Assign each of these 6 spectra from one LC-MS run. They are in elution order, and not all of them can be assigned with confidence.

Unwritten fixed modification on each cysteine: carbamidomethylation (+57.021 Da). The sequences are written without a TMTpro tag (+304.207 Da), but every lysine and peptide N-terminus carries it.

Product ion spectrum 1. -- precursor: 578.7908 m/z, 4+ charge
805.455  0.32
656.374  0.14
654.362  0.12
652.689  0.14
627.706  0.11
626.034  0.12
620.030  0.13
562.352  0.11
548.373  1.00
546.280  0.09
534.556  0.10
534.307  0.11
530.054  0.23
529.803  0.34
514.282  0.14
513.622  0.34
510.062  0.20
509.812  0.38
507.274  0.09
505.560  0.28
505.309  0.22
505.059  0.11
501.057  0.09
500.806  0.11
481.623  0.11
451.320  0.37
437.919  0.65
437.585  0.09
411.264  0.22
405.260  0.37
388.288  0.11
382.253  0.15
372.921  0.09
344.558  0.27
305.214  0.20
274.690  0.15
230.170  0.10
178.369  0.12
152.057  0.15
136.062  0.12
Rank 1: KS[Phospho]RS[Phospho]IS[Phospho]PCPK (30%)
Ions assigned: {"451.320": "y_1+", "548.373": "y_2+", "274.690": "y_2++", "805.455": "y_4+", "305.214": "tag ion"}

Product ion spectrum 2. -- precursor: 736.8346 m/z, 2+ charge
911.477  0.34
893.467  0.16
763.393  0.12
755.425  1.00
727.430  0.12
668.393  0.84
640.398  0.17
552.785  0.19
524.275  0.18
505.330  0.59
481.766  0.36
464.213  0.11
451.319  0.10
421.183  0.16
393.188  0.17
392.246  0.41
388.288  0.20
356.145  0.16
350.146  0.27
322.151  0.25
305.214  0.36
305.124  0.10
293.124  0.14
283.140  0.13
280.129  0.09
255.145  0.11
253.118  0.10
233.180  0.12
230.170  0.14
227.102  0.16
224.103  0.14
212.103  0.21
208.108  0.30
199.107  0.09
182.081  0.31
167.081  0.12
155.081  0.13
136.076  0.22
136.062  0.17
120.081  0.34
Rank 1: SLYSSS[Phospho]PGGAY (90%); SLYSS[Phospho]SPGGAY (10%)
Localization is not certain.
Ions assigned under the best match: {"182.081": "y_1+", "253.118": "y_2+", "464.213": "y_5+", "392.246": "b_1+", "505.330": "b_2+", "668.393": "b_3+", "755.425": "b_4+", "911.477": "b_6-H3PO4+", "640.398": "a_3+", "727.430": "a_4+", "155.081": "int. PG", "212.103": "int. PGG", "283.140": "int. PGGA", "136.076": "imm. Y", "305.214": "tag ion"}

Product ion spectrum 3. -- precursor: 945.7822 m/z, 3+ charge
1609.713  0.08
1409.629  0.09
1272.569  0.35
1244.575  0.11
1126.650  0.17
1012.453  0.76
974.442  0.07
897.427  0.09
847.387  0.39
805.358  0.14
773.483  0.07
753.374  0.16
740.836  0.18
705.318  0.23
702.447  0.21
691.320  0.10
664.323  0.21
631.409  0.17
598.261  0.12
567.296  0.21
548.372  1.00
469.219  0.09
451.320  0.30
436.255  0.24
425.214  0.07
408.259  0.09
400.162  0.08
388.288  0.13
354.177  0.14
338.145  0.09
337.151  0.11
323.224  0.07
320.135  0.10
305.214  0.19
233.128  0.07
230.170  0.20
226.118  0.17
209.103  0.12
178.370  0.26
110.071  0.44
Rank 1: MMWGSDPYHAEPQQAAT[Phospho]PK via the M+2 peak (99%)
Ions assigned: {"451.320": "y_1+", "548.372": "y_2+", "436.255": "b_1+", "567.296": "b_2+", "753.374": "b_3+", "897.427": "b_5+", "1012.453": "b_6+", "1272.569": "b_8+", "1409.629": "b_9+", "705.318": "b_9++", "740.836": "b_10++", "1609.713": "b_11+", "805.358": "b_11++", "631.409": "y_3-H3PO4+", "702.447": "y_4-H3PO4+", "773.483": "y_5-H3PO4+", "1126.650": "y_8-H3PO4+", "408.259": "a_1+", "1244.575": "a_8+", "209.103": "int. HA", "226.118": "int. PQ", "320.135": "int. HAE-H2O", "338.145": "int. HAE", "354.177": "int. PQQ", "425.214": "int. PQQA", "469.219": "int. PYHA", "598.261": "int. PYHAE", "110.071": "imm. H", "305.214": "tag ion"}

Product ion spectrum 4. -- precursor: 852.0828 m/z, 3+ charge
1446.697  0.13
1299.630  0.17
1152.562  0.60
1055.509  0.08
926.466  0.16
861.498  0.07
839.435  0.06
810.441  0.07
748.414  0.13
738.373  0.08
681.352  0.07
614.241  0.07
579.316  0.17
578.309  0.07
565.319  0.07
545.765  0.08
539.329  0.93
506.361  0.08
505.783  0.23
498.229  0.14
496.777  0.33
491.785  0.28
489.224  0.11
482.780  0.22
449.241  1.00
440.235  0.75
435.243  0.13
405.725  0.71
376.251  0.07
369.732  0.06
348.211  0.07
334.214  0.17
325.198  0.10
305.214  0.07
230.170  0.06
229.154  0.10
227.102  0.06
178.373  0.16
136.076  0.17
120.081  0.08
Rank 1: ALS[Phospho]HDSIFFPESGQDPARPV (99%)
Ions assigned: {"539.329": "y_5+", "839.435": "y_8+", "926.466": "y_9+", "1055.509": "y_10+", "1152.562": "y_11+", "1299.630": "y_12+", "1446.697": "y_13+", "376.251": "b_1+", "498.229": "b_6++", "348.211": "b_4-H3PO4++", "810.441": "b_5-H3PO4+", "405.725": "b_5-H3PO4++", "449.241": "b_6-H3PO4++", "489.224": "b_6-H2O++", "505.783": "b_7-H3PO4++", "545.765": "b_7-H2O++", "579.316": "b_8-H3PO4++", "227.102": "int. PE", "325.198": "int. PAR", "614.241": "int. PESGQD", "120.081": "imm. F", "305.214": "tag ion"}

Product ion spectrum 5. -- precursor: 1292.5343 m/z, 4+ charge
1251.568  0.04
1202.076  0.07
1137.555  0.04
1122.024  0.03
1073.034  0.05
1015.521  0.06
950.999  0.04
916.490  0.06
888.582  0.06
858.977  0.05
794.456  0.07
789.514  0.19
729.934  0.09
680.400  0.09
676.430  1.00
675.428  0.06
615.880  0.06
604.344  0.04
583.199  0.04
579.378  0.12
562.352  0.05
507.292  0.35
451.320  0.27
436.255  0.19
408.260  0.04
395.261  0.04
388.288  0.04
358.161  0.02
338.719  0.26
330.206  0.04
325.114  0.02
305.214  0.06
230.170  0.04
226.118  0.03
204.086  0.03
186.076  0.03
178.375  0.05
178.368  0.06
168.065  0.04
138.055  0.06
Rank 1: MAPPPKEVEEDS[Phospho]EDEEMS[Phospho]EDEDDS[Phospho]S[Phospho]GEEEVVIPQK (98%)
Ions assigned: {"451.320": "y_1+", "579.378": "y_2+", "676.430": "y_3+", "338.719": "y_3++", "789.514": "y_4+", "395.261": "y_4++", "888.582": "y_5+", "436.255": "b_1+", "507.292": "b_2+", "604.344": "b_3+", "615.880": "b_6++", "680.400": "b_7++", "729.934": "b_8++", "794.456": "b_9++", "858.977": "b_10++", "916.490": "b_11++", "1122.024": "b_14++", "562.352": "y_2-NH3+", "330.206": "y_3-NH3++", "950.999": "b_12-H3PO4++", "1015.521": "b_13-H3PO4++", "1073.034": "b_14-H3PO4++", "1137.555": "b_15-H3PO4++", "1202.076": "b_16-H3PO4++", "408.260": "a_1+", "226.118": "int. PQ", "358.161": "int. EVE", "305.214": "tag ion"}

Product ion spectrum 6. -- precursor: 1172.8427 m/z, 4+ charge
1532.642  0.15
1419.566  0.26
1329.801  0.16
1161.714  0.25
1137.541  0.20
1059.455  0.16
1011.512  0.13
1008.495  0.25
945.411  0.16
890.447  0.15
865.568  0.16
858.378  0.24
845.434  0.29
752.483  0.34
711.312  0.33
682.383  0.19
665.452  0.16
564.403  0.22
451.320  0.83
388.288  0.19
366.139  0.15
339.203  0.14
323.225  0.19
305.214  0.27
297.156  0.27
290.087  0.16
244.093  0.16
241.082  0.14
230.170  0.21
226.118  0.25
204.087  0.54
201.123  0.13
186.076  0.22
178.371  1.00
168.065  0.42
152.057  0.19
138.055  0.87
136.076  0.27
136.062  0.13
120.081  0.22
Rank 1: CMDFSNMDNIVQPSPQLSSPILSPVQS[Phospho]PAPAQLSTLK via the M+2 peak (25%); CMDFSNMDNIVQPS[Phospho]PQLSSPILSPVQSPAPAQLSTLK via the M+2 peak (20%); CMDFSNMDNIVQPSPQLSSPILS[Phospho]PVQSPAPAQLSTLK via the M+2 peak (20%); CMDFSNMDNIVQPSPQLSS[Phospho]PILSPVQSPAPAQLSTLK via the M+2 peak (20%)
Localization is not certain.
Ions assigned under the best match: {"451.320": "y_1+", "564.403": "y_2+", "665.452": "y_3+", "752.483": "y_4+", "865.568": "y_5+", "1161.714": "y_8+", "1329.801": "y_10+", "711.312": "b_3+", "858.378": "b_4+", "945.411": "b_5+", "1059.455": "b_6+", "1419.566": "b_9+", "1532.642": "b_10+", "297.156": "int. PAQ", "339.203": "int. PQL", "120.081": "imm. F", "305.214": "tag ion"}

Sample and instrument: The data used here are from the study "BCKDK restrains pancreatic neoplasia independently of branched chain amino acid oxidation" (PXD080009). The sample was prepared from Mus musculus. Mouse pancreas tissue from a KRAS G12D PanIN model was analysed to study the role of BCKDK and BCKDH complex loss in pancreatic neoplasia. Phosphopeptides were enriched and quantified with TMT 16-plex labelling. Sample conditions: material: pancreas tissue; extract: phosphopeptide enrichment (Fe-NTA). Proteins were cut into peptides with trypsin. Mass spectrometer: Orbitrap Fusion Lumos. Fragmentation method: HCD.